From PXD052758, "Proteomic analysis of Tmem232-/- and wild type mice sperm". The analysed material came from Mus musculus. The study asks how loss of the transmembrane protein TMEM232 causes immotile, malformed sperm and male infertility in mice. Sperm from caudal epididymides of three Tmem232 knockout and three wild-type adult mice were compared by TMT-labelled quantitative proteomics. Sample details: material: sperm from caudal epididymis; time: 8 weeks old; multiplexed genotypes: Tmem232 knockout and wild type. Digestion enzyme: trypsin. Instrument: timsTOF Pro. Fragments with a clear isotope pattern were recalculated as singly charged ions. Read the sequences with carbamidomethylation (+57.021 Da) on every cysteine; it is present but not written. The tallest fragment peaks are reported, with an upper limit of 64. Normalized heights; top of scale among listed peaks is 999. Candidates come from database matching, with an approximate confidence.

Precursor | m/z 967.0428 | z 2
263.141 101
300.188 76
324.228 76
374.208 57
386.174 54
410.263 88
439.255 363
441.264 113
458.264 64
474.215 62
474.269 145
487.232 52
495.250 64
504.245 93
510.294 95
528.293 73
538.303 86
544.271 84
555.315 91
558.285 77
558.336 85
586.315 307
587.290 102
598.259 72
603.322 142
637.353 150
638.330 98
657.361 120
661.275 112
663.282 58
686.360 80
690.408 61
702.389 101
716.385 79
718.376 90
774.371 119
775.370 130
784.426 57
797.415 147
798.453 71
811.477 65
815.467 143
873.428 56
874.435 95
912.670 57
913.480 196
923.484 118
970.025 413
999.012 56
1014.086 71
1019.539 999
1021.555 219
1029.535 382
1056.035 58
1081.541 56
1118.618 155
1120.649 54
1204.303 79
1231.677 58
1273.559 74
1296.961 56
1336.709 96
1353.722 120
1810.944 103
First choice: IEVVNFLVPN(deam)AVYDIVK - 0.75
Fragment annotation: {"b4": 441.264, "internal-VNFL": 474.269, "b5": 555.315, "y5": 637.353, "b6": 702.389, "b7-17": 798.453, "b7": 815.467, "y9": 1019.539, "y10": 1118.618, "y11": 1231.677}